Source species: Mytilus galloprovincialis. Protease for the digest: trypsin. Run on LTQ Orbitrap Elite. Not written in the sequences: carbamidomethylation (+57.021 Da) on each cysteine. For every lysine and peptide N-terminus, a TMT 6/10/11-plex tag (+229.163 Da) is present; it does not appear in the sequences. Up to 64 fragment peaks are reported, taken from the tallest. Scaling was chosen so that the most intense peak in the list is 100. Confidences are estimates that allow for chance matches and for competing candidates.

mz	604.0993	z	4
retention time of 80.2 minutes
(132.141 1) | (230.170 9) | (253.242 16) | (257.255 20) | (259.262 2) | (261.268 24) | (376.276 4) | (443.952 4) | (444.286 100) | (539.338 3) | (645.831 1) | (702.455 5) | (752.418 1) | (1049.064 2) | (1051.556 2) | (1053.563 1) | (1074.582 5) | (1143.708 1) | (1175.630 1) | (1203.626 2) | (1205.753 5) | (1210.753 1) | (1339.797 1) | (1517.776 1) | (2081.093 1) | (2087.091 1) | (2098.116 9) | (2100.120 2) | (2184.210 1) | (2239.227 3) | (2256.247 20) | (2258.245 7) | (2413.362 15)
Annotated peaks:
| m/z | ion |
|---|---|
| 376.276 | y1 +K |
| 539.338 | y2 +Y |
| 1210.753 | y6 |
| 1339.797 | y7 +E |
| 702.455 | b2 +KD |
| 1074.582 | b5 +QED |
| 1203.626 | b6 +E |
| 645.831 | b7++ +S |
| 1517.776 | b9 +LN |
| 1175.630 | a6 |
| 2413.362 | p |
| 230.170 | cleaved tag |
Sequence: KDQEDESLNKYK (90%)
Formula: C95[13C]16H181N21[15N]4O33; Bond coverage: 7 of 11; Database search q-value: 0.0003; From protein: Rho GDP-dissociation inhibitor 3 (MGAL_10B057277, A0A8B6CJ27); Organism: Mytilus galloprovincialis; Precursor neutral mass: 2412.368 Da; Order taken from the database: K1-D2, Q3-D5, L8-N9